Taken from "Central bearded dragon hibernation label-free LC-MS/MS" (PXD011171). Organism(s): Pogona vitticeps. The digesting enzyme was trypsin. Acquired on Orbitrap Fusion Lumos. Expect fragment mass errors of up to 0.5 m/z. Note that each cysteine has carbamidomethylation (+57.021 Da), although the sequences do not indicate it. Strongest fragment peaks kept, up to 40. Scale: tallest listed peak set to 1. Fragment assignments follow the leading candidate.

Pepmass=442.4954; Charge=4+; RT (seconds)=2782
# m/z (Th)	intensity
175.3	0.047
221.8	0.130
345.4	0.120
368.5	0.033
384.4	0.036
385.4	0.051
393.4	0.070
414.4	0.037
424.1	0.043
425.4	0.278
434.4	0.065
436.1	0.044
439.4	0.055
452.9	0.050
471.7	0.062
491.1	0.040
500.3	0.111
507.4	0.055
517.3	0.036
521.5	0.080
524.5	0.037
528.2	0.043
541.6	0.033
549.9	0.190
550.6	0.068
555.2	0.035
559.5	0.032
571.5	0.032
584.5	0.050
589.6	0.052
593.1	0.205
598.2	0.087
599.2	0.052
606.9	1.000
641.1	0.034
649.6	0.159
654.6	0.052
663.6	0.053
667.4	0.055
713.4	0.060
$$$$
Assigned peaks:
ion	m/z
y1 +R	175.3
y3 +GL	345.4
y4++ +P	221.8
b3 +RLD	385.4
b4 +D	500.3
b9++	521.5
b10++ +G	549.9
b11++ +N	606.9
b12++ +L	663.6
y4-NH3	425.4
b11-H2O++	598.2
Peptide: RLDDQRASVGNLPGLR, 0.99
Precursor error: -1.3 ppm
Intensity explained: 57%
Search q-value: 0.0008
From protein: G-protein-signaling modulator 1 isoform X1 (GPSM1, A0ABM5F5W0)
Measured neutral mass: 1765.952 Da